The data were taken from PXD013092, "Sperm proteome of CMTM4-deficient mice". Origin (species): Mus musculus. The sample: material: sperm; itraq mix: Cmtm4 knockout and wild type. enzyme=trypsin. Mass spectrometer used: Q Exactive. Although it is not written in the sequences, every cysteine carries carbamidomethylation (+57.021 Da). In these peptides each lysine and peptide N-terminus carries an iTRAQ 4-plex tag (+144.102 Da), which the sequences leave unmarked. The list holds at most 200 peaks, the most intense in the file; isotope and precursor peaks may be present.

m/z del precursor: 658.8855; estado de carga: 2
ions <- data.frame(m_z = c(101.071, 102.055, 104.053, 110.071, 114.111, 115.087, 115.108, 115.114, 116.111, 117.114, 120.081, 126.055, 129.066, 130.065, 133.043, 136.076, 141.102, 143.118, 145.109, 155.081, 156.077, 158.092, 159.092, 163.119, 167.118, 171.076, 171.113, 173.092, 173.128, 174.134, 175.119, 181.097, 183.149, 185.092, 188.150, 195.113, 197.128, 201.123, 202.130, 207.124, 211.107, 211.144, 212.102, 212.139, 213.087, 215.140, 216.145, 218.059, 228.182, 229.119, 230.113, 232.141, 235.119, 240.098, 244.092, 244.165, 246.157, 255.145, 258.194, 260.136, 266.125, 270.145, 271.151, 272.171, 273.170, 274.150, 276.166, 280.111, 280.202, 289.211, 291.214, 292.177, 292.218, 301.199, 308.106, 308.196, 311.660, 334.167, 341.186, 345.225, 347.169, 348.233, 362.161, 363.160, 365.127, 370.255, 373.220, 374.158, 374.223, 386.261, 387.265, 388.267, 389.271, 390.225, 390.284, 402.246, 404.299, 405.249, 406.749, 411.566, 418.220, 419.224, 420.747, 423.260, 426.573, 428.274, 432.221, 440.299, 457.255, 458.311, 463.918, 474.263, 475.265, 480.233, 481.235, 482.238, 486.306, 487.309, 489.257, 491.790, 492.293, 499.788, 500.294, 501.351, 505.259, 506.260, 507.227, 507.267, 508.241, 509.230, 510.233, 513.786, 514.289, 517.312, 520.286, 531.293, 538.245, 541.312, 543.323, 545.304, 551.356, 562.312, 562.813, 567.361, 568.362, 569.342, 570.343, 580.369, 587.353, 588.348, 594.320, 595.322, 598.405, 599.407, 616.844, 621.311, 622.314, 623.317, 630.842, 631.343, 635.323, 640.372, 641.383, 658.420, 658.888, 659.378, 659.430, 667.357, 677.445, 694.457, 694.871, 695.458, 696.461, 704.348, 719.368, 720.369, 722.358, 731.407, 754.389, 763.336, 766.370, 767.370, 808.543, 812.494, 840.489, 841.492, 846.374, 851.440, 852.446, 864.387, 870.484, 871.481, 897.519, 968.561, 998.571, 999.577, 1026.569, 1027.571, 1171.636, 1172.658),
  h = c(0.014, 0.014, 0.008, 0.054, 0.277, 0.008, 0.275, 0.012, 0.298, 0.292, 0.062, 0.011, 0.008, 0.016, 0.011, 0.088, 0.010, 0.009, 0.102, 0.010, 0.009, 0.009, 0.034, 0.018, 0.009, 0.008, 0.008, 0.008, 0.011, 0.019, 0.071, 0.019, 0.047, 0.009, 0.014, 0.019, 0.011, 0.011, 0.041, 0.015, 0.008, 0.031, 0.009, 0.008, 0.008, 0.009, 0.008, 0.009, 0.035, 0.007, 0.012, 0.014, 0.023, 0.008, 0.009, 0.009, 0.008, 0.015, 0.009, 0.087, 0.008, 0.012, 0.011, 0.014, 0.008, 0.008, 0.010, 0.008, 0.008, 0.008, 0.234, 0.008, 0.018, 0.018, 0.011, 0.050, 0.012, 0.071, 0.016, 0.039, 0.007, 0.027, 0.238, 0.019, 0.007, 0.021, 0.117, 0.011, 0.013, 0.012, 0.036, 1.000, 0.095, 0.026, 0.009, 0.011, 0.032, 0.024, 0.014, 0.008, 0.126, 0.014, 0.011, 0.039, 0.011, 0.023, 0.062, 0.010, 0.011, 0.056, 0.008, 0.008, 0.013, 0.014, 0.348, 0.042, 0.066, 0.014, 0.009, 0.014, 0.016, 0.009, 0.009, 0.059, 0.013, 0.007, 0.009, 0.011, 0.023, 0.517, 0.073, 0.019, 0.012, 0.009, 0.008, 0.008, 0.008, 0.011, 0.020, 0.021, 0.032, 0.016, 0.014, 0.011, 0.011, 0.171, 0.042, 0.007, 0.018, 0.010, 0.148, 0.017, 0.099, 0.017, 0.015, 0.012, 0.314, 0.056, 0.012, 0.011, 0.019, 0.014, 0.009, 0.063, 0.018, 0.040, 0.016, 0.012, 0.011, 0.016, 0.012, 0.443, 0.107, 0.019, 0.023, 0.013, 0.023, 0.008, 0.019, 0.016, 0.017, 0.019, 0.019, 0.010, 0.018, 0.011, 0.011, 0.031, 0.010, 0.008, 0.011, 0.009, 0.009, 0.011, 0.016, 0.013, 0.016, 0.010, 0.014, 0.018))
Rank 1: GCFLPPLPK (confidence 0.99)
PTMs: only the fixed ones
Calculated mass: 1315.7566 Da
Mass error: -0.1 ppm
Share of listed intensity explained: 65%
Cleavages seen: 8 of 8
Organism: Mus musculus
Peak assignments:
291.214	y1 +K
388.267	y2 +P
501.351	y3 +L
598.405	y4 +P
695.458	y5 +P
348.233	y5^2
808.543	y6 +L
202.130	b1 +G
362.161	b2 +C
509.230	b3 +F
622.314	b4 +L
719.368	b5 +P
370.255	y2-H2O
174.134	a1
334.167	a2
481.235	a3
594.320	a4
658.888	p^2
167.118	int PP-CO
183.149	int LP-CO
195.113	int PP
211.144	int LP
280.111	int CF-CO
308.106	int CF
308.196	int LPP
405.249	int PPLP
120.081	Imm-F
133.043	Imm-C(cam)
145.109	whole tag
114.111	reporter
115.108	reporter
115.114	reporter
116.111	reporter
117.114	reporter
292.218	y1 M+1
389.271	y2 M+1
482.238	a3 M+1
510.233	b3 M+1
595.322	a4 M+1
599.407	y4 M+1
623.317	b4 M+1
696.461	y5 M+1
720.369	b5 M+1